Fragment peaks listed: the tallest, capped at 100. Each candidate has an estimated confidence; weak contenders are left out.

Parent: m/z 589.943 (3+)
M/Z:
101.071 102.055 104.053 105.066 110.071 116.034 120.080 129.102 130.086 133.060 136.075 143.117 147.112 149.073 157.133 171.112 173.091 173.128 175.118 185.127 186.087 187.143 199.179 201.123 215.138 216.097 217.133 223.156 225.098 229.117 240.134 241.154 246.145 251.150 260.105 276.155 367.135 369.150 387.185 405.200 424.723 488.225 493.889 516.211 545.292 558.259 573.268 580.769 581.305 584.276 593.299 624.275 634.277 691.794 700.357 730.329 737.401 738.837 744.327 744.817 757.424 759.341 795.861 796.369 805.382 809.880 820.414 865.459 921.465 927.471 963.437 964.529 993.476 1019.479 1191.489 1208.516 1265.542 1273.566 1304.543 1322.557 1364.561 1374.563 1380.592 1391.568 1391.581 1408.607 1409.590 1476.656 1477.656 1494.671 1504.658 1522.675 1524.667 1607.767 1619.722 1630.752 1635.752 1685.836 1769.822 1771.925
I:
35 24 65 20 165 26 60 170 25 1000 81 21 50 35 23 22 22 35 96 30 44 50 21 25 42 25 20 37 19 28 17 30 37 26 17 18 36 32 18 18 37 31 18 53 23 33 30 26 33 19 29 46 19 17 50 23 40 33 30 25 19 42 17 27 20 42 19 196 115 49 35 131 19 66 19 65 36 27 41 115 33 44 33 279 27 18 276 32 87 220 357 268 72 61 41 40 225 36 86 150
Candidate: HLESWC[+47.9847]VQRDKYR (prob. 0.40)
Interpreted peaks:
865.459 y6
110.071 imm H
964.529 y7
175.118 y1
136.075 imm Y
516.211 b8 2+
759.341 y11 2+
1630.752 y12
737.401 y5
223.156 a2
424.723 y6-NH3 2+
101.071 imm Q
558.259 y8 2+
581.305 y4
251.150 b2
102.055 imm E
584.276 precursor-NH3 3+

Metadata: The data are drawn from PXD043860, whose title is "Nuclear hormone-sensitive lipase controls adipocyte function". The biological source of the sample is Homo sapiens. S-trap trypsin digestion overnight; nanoLC-MS/MS on UltiMate 3000 with C18 column, 60 min gradient; Q Exactive Plus data-dependent acquisition, top 10 HCD, Orbitrap MS1 70000 and MS2 17500 resolution. Enzymatic digestion was performed using trypsin. Fragments with a clear isotope pattern were recalculated as singly charged ions.